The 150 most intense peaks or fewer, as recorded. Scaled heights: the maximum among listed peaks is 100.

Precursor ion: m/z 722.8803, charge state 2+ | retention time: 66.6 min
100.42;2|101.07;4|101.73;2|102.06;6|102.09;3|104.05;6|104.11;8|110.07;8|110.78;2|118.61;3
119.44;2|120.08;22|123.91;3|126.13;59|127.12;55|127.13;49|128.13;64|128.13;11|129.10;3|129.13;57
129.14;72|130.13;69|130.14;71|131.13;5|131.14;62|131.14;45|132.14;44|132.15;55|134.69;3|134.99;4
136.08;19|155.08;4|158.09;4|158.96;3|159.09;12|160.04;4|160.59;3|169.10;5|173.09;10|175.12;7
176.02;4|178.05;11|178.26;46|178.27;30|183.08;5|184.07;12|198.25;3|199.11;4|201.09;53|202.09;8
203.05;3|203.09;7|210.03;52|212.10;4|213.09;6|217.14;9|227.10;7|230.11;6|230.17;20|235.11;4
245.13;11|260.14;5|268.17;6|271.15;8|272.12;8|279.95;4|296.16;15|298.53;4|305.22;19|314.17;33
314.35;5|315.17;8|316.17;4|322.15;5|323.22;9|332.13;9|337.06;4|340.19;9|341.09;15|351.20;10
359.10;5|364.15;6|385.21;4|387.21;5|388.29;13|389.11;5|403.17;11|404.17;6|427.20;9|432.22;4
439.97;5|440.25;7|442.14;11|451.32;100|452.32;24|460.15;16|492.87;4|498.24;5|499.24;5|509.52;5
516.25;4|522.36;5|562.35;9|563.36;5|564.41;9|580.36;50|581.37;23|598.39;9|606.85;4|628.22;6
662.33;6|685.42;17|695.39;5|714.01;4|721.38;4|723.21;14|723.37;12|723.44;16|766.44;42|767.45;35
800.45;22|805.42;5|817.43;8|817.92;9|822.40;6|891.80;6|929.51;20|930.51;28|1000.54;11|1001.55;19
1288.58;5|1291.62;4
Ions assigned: [(102.06, "a1"), (104.05, "imm. M"), (126.13, "reporter ion"), (127.12, "reporter ion"), (127.13, "reporter ion"), (128.13, "reporter ion"), (128.13, "reporter ion"), (129.13, "reporter ion"), (129.14, "reporter ion"), (130.13, "reporter ion"), (130.14, "reporter ion"), (131.13, "reporter ion"), (131.14, "reporter ion"), (131.14, "reporter ion"), (132.14, "reporter ion"), (132.15, "reporter ion"), (136.08, "imm. Y"), (159.09, "imm. W"), (173.09, "a2"), (183.08, "b2-H2O"), (201.09, "b2"), (202.09, "b2+i"), (296.16, "b3-H2O"), (305.22, "cleaved tag"), (314.17, "b3"), (315.17, "b3+i"), (316.17, "ALM internal"), (387.21, "ALMA internal"), (427.20, "b4-H2O"), (451.32, "y1"), (452.32, "y1+i"), (498.24, "b5-H2O"), (516.25, "b5"), (562.35, "y2-H2O"), (563.36, "y2-H2O+i"), (580.36, "y2"), (581.37, "y2+i"), (766.44, "y3"), (767.45, "y3+i"), (929.51, "y4"), (1000.54, "y5")]
Rank 1: EALMAYWEK(+304.21)
Posterior probability: 0.99
Modifications: a TMTpro tag on K9
Chemical formula: C61[13C]7H102N12[15N]2O18S
Intensity explained: 62%
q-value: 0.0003
Source protein: Leiomodin-2 (Lmod2, Q3UHZ5)
Residues: 67-75
Order taken from the database: E1-A2

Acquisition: Sample from Mus musculus. Experimental condition: material: heart. The protease used was trypsin. Instrument: Orbitrap Fusion Lumos (fragmentation by HCD).